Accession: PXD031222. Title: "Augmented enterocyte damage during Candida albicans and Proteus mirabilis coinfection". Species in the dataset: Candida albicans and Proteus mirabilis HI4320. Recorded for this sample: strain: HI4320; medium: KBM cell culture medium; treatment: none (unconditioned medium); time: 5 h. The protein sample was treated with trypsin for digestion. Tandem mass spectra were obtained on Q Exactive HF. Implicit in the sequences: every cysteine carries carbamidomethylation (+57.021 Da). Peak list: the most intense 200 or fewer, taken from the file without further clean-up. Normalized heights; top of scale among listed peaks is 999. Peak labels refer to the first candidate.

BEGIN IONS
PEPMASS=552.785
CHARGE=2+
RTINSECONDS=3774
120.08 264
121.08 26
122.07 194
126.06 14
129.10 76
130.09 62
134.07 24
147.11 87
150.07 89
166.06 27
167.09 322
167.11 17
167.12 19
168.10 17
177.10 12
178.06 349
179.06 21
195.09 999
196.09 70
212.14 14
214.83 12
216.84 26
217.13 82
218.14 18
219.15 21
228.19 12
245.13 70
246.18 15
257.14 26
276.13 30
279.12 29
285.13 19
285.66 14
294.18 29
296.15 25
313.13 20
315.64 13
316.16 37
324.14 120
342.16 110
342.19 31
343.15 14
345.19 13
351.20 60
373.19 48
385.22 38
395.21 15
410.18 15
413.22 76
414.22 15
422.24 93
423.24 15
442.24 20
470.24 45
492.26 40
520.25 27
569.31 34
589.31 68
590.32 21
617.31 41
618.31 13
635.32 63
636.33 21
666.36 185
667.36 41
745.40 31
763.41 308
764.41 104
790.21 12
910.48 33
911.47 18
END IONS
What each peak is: y1+ +K 147.11, y2+ +F 294.18, y3+ +G 351.20, y4+ +A 422.24, y5+ +F 569.31, y6+ +P 666.36, y7+ +P 763.41, y8+ +F 910.48, b2+ +GH 195.09, b3+ +F 342.16, y1-H2O+ 129.10, y1-NH3+ 130.09, b3-H2O+ 324.14, a2+ 167.09, FP-CO internal 217.13, FP internal 245.13, HF-CO internal 257.14, FAG internal 276.13, HF internal 285.13, PFA internal 316.16, PFAG internal 373.19, PPFA internal 413.22, PPFAG internal 470.24, PFAGF internal 520.25, PPFAGF internal 617.31, F immonium 120.08, F immonium iso1 121.08, a2+ iso1 168.10, b2+ iso1 196.09, FP-CO internal iso1 218.14, PPFA internal iso1 414.22, y4+ iso1 423.24, PPFAGF internal iso1 618.31, y6+ iso1 667.36, y7+ iso1 764.41
Match: GHFPPFAGFK
Reliability: secure
Mods: none
Chemical formula: C56H73N13O11
Theoretical neutral mass: 1103.5553 Da
Intensity explained: 72%
Bond coverage: 8 of 9
Source protein: Bifunctional polymyxin resistance protein ArnA (arnA, B4ETL7)
Taxon: Proteus mirabilis
Precursor neutral mass: 1103.555 Da
Order not shown by the fragments: G1-H2